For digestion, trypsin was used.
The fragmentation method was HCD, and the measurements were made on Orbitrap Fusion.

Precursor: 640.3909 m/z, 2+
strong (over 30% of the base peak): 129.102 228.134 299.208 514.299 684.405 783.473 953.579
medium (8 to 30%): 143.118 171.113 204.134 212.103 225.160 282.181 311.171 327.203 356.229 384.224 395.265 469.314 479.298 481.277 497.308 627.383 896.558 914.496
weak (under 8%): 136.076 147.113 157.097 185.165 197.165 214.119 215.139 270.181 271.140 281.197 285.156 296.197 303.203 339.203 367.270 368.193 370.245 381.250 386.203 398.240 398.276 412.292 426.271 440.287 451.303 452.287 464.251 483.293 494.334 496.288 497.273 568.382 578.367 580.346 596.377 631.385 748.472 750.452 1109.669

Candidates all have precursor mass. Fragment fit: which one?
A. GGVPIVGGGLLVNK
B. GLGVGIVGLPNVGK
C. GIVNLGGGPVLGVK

B fits best. How many b and y ions match? 4 for A, 16 for B and 9 for C.

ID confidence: almost certain, 99%
Interpreted peaks:
y1+: 147.113
y2+: 204.134
y3+: 303.203
y5+: 514.299
y6+: 627.383
y7+: 684.405
y8+: 783.473
y9+: 896.558
y10+: 953.579
y12+: 1109.669
b2+: 171.113
b3+: 228.134
b4+: 327.203
b5+: 384.224
b6+: 497.308
b7+: 596.377
y1-H2O+: 129.102
y5-NH3+: 497.273
b6-H2O+: 479.298
b7-H2O+: 578.367
b9-H2O+: 748.472
a2+: 143.118
a4+: 299.208
a5+: 356.229
a6+: 469.314
a7+: 568.382
precursor-H2O++: 631.385
internal GV: 157.097
internal PN: 212.103
internal NV: 214.119
internal LGV: 270.181
internal NVG: 271.140
internal PNV: 311.171
internal PNVG: 368.193